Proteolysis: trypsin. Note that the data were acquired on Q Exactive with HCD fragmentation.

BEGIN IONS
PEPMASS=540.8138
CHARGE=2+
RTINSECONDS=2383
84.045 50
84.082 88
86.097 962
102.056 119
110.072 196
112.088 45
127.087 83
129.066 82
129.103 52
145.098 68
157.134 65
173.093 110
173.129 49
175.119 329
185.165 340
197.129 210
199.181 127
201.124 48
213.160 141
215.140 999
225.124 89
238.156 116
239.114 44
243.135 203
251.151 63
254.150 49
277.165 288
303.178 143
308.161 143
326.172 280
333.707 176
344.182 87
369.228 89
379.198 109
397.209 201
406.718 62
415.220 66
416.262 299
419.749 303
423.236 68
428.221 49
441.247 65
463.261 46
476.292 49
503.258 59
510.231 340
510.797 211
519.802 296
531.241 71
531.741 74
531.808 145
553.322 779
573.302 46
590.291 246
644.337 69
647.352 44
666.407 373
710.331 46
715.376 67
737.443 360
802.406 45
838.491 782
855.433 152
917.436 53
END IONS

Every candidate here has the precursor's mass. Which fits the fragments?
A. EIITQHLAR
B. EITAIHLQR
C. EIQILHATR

Result: B, EITAIHLQR. How many b and y ions does each candidate match? 5 for A, 15 for B and 5 for C.

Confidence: 0.99
Annotation:
| m/z | ion |
|---|---|
| 215.140 | a2+ |
| 86.097 | L/I immonium |
| 838.491 | y7+ |
| 553.322 | y4+ |
| 666.407 | y5+ |
| 737.443 | y6+ |
| 175.119 | y1+ |
| 419.749 | y7++ |
| 416.262 | y3+ |
| 277.165 | y4++ |
| 326.172 | b3-H2O+ |
| 243.135 | b2+ |
| 397.209 | b4-H2O+ |
| 110.072 | H immonium |
| 333.707 | y5++ |
| 531.808 | parent-H2O++ |
| 303.178 | y2+ |
| 102.056 | a1+ |
| 173.093 | internal TA |
| 225.124 | b2-H2O+ |
| 369.228 | y6++ |
| 344.182 | b3+ |
| 423.236 | internal TAIH |
| 145.098 | internal TA-CO |
| 415.220 | b4+ |
| 251.151 | internal IH |
| 84.045 | E-H2O immonium |
| 476.292 | y8++ |
| 112.088 | R-NH3 immonium |
| 647.352 | b6-H2O+ |